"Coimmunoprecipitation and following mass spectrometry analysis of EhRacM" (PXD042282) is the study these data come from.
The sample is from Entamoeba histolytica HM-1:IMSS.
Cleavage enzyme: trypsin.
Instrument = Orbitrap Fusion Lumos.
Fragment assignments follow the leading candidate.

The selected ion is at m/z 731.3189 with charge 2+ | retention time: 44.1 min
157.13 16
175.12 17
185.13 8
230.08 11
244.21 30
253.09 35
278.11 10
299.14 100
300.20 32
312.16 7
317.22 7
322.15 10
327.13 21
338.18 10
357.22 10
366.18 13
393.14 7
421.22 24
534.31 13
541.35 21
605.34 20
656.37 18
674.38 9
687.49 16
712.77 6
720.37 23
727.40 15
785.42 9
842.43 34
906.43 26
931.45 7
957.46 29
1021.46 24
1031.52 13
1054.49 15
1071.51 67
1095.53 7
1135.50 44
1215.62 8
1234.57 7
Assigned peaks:
ion	m/z
y1	175.12
y2	322.15
y3	421.22
y4	534.31
y5	605.34
y6	720.37
y8	906.43
y9	1021.46
y10	1135.50
b2	327.13
y3-CH4SO	357.22
y5-CH4SO	541.35
y6-CH4SO	656.37
y7-CH4SO	785.42
y8-CH4SO	842.43
y9-CH4SO	957.46
y10-CH4SO	1071.51
y11-CH4SO	1234.57
a2	299.14
internal-AI-CO	157.13
internal-AI	185.13
internal-ND	230.08
internal-YN	278.11
internal-YND	393.14
Suggested sequence: YYNDGEDAIVM[Oxidation]R [almost certain, 99%]
Calculated mass: 1460.6242 Da
Matched intensity: 71%
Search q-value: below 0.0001
Protein's organism: Entamoeba histolytica